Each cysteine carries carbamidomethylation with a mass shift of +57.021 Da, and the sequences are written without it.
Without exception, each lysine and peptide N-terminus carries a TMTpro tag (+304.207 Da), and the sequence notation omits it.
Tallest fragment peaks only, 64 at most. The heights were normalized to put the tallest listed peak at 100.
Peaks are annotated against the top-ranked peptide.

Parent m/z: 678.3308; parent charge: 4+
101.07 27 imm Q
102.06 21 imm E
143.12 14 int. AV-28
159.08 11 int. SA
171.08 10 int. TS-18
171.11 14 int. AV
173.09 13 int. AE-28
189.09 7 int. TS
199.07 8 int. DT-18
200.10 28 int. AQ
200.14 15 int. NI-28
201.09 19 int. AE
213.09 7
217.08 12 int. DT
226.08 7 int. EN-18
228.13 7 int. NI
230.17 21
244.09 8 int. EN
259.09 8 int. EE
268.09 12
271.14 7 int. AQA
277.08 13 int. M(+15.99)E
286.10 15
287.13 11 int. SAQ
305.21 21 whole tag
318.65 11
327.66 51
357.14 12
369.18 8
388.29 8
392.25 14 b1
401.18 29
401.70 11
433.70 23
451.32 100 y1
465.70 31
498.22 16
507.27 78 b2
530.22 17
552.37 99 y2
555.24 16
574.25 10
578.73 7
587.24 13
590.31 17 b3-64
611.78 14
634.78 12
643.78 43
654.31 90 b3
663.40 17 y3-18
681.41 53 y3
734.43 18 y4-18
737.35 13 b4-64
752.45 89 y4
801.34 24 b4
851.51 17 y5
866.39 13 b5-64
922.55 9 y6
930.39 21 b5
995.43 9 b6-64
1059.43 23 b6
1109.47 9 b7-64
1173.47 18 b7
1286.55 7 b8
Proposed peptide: SDM(+15.99)M(+15.99)EENIDTSAQAVAETK
Confidence: 99%
Mods: oxidation on M3 and oxidation on M4
Formula: C98[13C]14H186N24[15N]4O44S2
Precursor error: -1.1 ppm
Intensity explained: 72%
Bonds covered: 14 of 18
From protein: High mobility group nucleosome-binding domain-containing protein 5 (HMGN5, P82970)
Neutral mass: 2709.294 Da

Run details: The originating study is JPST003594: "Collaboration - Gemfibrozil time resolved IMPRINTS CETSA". The sample was taken from Homo sapiens. Cleaved with trypsin. Mass spectrometer: Q Exactive. Fragmentation method: HCD.